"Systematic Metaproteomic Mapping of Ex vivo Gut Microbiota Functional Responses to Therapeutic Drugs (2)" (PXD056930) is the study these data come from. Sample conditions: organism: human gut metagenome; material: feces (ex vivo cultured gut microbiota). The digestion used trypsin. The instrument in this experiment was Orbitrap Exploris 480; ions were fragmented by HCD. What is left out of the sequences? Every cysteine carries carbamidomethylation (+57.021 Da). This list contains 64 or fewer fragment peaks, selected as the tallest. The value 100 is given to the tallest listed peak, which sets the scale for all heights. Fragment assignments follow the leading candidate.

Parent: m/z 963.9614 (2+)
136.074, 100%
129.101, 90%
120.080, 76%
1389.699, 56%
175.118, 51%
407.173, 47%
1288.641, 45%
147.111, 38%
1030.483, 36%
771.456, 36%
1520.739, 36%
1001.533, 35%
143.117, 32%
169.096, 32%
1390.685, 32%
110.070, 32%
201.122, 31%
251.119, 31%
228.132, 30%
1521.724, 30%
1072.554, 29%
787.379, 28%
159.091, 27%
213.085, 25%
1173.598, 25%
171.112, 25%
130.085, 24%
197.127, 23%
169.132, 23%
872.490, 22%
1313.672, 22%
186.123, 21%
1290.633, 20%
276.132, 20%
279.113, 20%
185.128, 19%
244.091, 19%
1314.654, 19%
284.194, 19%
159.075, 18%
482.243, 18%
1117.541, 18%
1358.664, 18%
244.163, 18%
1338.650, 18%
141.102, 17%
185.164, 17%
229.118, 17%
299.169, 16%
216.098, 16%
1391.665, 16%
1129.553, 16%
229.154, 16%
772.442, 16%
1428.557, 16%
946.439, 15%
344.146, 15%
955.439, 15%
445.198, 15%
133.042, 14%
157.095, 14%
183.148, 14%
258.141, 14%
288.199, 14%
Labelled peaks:
| m/z | ion |
|---|---|
| 120.080 | imm F |
| 1389.699 | y12+ |
| 175.118 | y1+ |
| 407.173 | b3+ |
| 1288.641 | y11+ |
| 771.456 | y6+ |
| 1520.739 | y13+ |
| 1001.533 | y8+ |
| 251.119 | a2+ |
| 1072.554 | y9+ |
| 159.091 | imm W |
| 1173.598 | y10+ |
| 872.490 | y7+ |
| 279.113 | b2+ |
| 955.439 | p-NH3++ |
| 288.199 | y2+ |
Putative peptide: MFQMTDTAETPWTVIR (prob. 0.99)
Modifications: none | Calculated mass: 1925.9016 Da | Precursor error: +3.5 ppm | Observed mass: 1925.908 Da | Order taken from the database: M1-F2, P11-V14